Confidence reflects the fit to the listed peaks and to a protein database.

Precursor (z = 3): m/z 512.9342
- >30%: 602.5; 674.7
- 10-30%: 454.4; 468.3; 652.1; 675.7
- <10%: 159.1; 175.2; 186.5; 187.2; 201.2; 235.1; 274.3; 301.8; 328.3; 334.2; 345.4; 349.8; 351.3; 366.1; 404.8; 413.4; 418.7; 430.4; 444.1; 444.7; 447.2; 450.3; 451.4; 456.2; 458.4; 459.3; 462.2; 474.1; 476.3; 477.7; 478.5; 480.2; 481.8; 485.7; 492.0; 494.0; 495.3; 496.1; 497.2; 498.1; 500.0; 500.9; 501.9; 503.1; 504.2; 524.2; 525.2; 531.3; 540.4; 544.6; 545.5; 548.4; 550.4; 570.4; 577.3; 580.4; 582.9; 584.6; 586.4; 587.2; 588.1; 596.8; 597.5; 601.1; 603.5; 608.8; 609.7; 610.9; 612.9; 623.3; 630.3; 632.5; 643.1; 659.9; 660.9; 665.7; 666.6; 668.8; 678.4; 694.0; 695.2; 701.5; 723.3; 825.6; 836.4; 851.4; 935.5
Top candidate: SM[Oxidation]MGGKDLVSGLAVR [moderate, 80%]; or SMM[Oxidation]GGKDLVSGLAVR [very low, 15%]
The peaks do not settle the modification site.
Explained peaks, taking the likeliest candidate:
| m/z | ion |
|---|---|
| 175.2 | y1 |
| 274.3 | y2 |
| 345.4 | y3 |
| 458.4 | y4 |
| 602.5 | y6 |
| 701.5 | y7 |
| 586.4 | y12^2 |
| 652.1 | y13^2 |
| 235.1 | b2 |
| 480.2 | b5 |
| 836.4 | b8 |
| 418.7 | b8^2 |
| 935.5 | b9 |
| 468.3 | b9^2 |
| 540.4 | b11^2 |
| 596.8 | b12^2 |
| 632.5 | b13^2 |
| 603.5 | y6 M+1 |

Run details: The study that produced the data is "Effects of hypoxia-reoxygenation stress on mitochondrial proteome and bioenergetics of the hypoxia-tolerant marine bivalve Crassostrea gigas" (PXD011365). Source species: Magallana gigas. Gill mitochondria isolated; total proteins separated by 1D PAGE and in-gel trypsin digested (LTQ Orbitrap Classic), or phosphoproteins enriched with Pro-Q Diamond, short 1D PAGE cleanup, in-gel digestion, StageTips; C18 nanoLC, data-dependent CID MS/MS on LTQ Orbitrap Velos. Sample details: material: gill mitochondria. The digesting enzyme was trypsin. Fragmentation type: CID. Fragments were measured at unit resolution, so match them within 0.5 m/z.